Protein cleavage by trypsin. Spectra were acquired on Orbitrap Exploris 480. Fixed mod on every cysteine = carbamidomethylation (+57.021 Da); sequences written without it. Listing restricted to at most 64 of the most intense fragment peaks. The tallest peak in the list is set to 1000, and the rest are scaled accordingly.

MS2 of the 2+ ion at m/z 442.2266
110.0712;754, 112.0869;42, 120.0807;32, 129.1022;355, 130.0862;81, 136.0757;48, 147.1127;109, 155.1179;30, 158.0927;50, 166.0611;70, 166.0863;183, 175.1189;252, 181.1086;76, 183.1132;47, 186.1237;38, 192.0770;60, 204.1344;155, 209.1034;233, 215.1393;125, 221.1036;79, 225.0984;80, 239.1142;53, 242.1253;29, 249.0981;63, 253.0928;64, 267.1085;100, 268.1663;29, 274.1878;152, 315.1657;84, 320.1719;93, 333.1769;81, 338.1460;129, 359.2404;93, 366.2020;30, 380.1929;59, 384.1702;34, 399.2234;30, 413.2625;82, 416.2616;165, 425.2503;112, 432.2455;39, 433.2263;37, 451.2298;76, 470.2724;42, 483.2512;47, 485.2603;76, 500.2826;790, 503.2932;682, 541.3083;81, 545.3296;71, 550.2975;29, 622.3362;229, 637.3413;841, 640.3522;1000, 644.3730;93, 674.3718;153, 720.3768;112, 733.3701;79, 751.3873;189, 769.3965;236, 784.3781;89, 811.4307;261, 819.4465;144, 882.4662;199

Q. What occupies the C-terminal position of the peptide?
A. Arginine, i.e. R.

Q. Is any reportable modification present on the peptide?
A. Yes, it has oxidation on M2.

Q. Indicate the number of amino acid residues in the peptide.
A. Residue count: 7.

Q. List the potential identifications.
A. VM(ox)HPEVR
Estimated confidence: near certain, 98%
Alternatives: none

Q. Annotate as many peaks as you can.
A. 175.1189 [y1 +R] | 274.1878 [y2 +V] | 500.2826 [y4 +PE] | 637.3413 [y5 +H] | 784.3781 [y6 +M(ox)] | 384.1702 [b3 +VM(ox)H] | 158.0927 [y1-NH3] | 483.2512 [y4-NH3] | 720.3768 [y6-CH4SO] | 183.1132 [b2-CH4SO] | 320.1719 [b3-CH4SO] | 110.0712 [imm H] | 112.0869 [imm R-NH3]